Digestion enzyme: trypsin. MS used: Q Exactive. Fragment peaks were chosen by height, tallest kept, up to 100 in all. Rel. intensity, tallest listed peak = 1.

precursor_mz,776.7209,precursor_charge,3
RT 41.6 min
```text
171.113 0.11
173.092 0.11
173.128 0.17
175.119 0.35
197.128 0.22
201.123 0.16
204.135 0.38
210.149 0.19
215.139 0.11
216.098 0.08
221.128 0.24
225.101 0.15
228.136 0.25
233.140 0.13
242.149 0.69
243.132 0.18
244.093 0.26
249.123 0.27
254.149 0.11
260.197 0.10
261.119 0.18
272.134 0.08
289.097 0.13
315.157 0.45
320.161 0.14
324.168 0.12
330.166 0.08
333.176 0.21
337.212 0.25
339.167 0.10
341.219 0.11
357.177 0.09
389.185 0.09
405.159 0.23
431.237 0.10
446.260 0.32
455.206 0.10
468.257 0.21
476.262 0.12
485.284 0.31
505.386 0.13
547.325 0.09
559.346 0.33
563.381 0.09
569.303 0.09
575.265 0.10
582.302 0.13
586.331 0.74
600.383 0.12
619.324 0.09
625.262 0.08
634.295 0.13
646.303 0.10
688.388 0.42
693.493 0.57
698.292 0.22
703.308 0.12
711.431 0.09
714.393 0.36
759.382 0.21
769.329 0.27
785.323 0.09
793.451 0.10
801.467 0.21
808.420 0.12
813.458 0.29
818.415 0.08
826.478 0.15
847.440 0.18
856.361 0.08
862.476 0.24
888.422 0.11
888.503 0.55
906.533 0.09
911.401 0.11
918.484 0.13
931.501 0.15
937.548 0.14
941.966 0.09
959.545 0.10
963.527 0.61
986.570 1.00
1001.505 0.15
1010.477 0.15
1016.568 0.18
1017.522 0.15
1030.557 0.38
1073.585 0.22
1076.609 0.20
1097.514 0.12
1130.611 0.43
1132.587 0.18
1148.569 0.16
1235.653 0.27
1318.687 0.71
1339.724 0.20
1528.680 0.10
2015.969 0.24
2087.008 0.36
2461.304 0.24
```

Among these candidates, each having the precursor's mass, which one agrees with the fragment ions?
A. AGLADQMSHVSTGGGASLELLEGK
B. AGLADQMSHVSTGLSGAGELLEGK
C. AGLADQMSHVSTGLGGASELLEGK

The answer is AGLADQMSHVSTGGGASLELLEGK, option A. b and y ions matched: 19 for A, 15 for B and 15 for C.

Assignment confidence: confident, 99%
Peak annotations:
1318.69 → y14
242.15 → b3
888.50 → y8
1130.61 → y12
688.39 → y6
204.14 → y2
2087.01 → y21
559.35 → y5
446.26 → y4
2015.97 → y20
1073.59 → y11
333.18 → y3
801.47 → y7
1016.57 → y10
1010.48 → b10
1097.51 → b11
324.17 → internal SHV
911.40 → b9
455.21 → internal MSHV
959.55 → y9
941.97 → b20(2+)
357.18 → internal GLAD
216.10 → internal TGG
330.17 → internal SLE
Apparently also in the isolation window: AGGEC[+57.0215]LTFDQLALR/2 at m/z 775.89, with y1 175.12, y5 600.38, y7 862.48, y8 963.53, y9 1076.61